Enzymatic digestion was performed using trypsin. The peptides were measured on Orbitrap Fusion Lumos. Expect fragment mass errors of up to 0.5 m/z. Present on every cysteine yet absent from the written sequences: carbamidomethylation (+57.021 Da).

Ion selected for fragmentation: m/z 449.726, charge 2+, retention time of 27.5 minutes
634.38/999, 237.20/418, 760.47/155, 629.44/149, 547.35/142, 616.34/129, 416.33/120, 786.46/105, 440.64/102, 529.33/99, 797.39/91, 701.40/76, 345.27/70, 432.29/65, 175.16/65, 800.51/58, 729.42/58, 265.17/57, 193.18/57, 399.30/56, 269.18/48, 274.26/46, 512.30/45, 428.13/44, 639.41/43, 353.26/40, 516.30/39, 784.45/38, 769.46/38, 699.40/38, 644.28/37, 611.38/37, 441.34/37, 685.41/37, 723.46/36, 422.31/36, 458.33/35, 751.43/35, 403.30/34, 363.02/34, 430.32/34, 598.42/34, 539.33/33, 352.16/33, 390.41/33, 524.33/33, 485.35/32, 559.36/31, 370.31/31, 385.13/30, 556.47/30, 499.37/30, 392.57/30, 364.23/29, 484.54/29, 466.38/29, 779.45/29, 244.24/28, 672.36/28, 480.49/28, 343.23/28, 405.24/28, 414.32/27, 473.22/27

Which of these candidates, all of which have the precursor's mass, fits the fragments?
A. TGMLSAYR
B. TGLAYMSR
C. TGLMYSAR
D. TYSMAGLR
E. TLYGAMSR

D, i.e. TYSMAGLR. b and y ions matched to peaks: 5 for A, 6 for B, 5 for C, 11 for D and 3 for E.

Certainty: secure
Peak identities:
ion	m/z
y1	175.16
y3	345.27
y4	416.33
y5	547.35
y6	634.38
y7	797.39
b2	265.17
b3	352.16
b6	611.38
y5-H2O	529.33
y6-H2O	616.34
y7-H2O	779.45
a2	237.20
parent-H2O 2+	440.64